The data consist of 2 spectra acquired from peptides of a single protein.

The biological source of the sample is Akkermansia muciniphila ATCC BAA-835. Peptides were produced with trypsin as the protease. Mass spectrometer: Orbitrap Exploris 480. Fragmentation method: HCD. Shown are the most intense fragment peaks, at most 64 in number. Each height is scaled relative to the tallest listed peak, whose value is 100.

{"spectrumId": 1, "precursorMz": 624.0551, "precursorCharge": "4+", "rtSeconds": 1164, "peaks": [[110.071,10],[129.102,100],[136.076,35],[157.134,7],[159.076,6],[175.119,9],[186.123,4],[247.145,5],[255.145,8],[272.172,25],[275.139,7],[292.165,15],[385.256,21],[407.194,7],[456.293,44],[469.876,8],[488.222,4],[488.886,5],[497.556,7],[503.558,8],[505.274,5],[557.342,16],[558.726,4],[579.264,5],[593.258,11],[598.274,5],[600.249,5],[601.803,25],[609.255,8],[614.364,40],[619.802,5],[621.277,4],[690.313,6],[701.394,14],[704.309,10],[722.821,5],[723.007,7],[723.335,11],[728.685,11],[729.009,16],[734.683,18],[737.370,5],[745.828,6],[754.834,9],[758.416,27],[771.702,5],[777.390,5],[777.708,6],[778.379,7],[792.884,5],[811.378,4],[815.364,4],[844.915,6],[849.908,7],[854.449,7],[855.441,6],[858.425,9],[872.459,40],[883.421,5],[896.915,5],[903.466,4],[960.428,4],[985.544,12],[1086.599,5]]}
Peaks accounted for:
- y1, 175.119
- y2, 272.172
- y3, 385.256
- y4, 456.293
- y5, 557.342
- y6, 614.364
- y7, 701.394
- y8, 758.416
- y9, 872.459
- y10, 985.544
- y11, 1086.599
- y14(2+), 737.370
- y16(2+), 858.425
- y21(3+), 734.683
- y22(3+), 777.390
- b2, 292.165
- b3, 407.194
- b5, 593.258
- b7, 778.379
- b12(2+), 704.309
- b12(3+), 469.876
- b13(2+), 754.834
- b13(3+), 503.558
- b14(2+), 811.378
- b15(3+), 579.264
- b16(2+), 896.915
- b16(3+), 598.274
- y2-17, 255.145
- y9-18, 854.449
- y9-17, 855.441
- y15-17(2+), 792.884
- y16-17(2+), 849.908
- b2-17, 275.139
- b13-18(2+), 745.828
- b18-17(2+), 960.428
- precursor-17(4+), 619.802
- GT internal, 159.076
- GK internal, 186.123
- immonium H, 110.071
- immonium Y, 136.076
Suggested sequence: YKDADGKNQFCHTLNGSGTALPR (confident)

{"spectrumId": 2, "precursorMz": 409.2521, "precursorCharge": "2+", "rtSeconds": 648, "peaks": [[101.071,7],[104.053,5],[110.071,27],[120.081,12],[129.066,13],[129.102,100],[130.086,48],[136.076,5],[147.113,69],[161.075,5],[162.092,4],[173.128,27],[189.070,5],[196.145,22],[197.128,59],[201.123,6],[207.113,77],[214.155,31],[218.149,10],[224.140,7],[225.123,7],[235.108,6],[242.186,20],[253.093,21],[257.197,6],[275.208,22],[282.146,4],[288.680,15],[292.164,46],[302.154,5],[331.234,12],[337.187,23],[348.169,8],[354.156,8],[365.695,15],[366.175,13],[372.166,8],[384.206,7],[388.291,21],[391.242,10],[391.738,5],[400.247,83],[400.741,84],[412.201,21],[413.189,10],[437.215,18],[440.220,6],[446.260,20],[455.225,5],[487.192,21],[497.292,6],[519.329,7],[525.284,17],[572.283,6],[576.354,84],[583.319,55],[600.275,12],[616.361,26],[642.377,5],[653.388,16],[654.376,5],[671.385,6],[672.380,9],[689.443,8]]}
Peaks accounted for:
- y1, 147.113
- y2, 275.208
- y3, 388.291
- y4, 519.329
- y5, 576.354
- y5(2+), 288.680
- y6, 689.443
- b6, 671.385
- y1-18, 129.102
- y1-17, 130.086
- y2-18, 257.197
- b2-18, 224.140
- b2-17, 225.123
- b3-17, 282.146
- b4-18, 412.201
- b4-17, 413.189
- b5-18, 525.284
- a1, 101.071
- a2, 214.155
- precursor-18(2+), 400.247
- precursor-17(2+), 400.741
- GM-28 internal, 161.075
- GM internal, 189.070
- LK internal, 242.186
- IGM internal, 302.154
- immonium M, 104.053
Suggested sequence: QIGMLKK (confident)

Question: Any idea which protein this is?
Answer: Serine--tRNA ligase (serS, B2UPP6).

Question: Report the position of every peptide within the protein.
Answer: QIGMLKK (59-65), YKDADGKNQFCHTLNGSGTALPR (368-390).

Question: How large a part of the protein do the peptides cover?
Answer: A total of 30 of 426 residues (7%).